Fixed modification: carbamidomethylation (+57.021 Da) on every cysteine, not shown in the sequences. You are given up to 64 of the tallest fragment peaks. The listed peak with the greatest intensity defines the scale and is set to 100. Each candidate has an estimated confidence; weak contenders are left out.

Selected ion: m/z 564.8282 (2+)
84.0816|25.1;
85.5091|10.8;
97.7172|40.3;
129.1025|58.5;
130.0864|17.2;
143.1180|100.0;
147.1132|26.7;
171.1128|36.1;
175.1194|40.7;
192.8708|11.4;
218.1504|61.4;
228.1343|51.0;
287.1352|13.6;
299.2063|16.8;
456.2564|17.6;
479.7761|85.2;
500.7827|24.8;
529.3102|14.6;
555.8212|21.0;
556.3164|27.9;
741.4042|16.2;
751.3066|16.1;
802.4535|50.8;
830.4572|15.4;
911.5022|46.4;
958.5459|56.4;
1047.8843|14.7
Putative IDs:
  AVGVAKRNDAK (very strong)
Chemical formula: C47H85N17O15
Error: +0.7 ppm
Cleavages seen: 6 of 10
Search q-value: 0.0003
Organism: Staphylococcus aureus
Fragment assignments:
ion	m/z
Imm-K-NH3	84.0816
y_1-H2O	129.1025
y_1-NH3	130.0864
a_2	143.1180
y_1	147.1132
b_2	171.1128
y_2	218.1504
b_3	228.1343
int(VAK)	299.2063
b_9++	456.2564
y_9++	479.7761
y_10++	529.3102
precursor-H2O++	555.8212
precursor-NH3++	556.3164
y_7	802.4535
b_9	911.5022
y_9	958.5459

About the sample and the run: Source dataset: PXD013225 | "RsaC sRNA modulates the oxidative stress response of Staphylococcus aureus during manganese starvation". Sampled organism(s): Staphylococcus aureus. Recorded for this sample: material: cytoplasmic proteins; method: label-free nanoLC-MS/MS. Digestion was done with trypsin.